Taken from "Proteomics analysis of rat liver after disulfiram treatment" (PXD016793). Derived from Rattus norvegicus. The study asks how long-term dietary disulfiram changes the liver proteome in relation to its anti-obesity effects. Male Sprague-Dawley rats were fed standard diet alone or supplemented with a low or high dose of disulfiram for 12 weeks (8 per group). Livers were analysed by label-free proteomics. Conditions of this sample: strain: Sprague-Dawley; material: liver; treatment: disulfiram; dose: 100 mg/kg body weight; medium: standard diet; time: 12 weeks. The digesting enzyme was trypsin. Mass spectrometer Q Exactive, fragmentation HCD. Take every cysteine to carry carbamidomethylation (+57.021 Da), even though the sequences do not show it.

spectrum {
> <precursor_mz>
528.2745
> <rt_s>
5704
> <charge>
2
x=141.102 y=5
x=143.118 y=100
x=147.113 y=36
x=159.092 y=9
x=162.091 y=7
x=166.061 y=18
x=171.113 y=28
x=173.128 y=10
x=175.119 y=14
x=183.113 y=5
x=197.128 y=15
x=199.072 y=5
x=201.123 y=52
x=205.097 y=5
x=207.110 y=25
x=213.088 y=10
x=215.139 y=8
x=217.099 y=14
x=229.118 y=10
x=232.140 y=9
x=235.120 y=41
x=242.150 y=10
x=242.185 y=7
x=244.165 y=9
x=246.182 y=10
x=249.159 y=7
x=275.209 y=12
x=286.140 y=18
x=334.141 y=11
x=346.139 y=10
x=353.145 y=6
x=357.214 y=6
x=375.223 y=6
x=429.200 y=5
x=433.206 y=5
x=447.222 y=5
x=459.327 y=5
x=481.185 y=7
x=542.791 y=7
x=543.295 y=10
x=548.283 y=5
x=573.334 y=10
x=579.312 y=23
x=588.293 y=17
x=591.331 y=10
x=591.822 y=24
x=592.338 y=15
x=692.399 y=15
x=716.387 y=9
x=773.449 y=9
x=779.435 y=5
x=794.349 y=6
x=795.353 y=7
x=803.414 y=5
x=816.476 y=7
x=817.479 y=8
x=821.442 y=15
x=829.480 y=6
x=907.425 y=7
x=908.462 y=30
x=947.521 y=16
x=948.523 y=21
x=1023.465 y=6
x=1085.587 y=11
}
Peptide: FSELGFEVK
Probability correct: 99%
Other contenders: none
Modified residues: none | Chemical formula: C50H74N10O15 | Calculated mass: 1054.5335 Da | Matched intensity: 24% | Backbone bonds with an ion: 7 of 8 | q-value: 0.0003 | Species: Rattus norvegicus | Measured neutral mass: 1054.534 Da | Residues whose order the peaks leave open: G5-F6
Peak identities:
- 147.113: y1+
- 207.110: a2+
- 217.099: b2-H2O+
- 246.182: y2+
- 334.141: int. GFE
- 346.139: b3-H2O+
- 357.214: y3-H2O+
- 375.223: y3+
- 433.206: int. GFEV
- 447.222: int. ELGF
- 579.312: y5+
- 692.399: y6+
- 821.442: y7+
- 908.462: y8+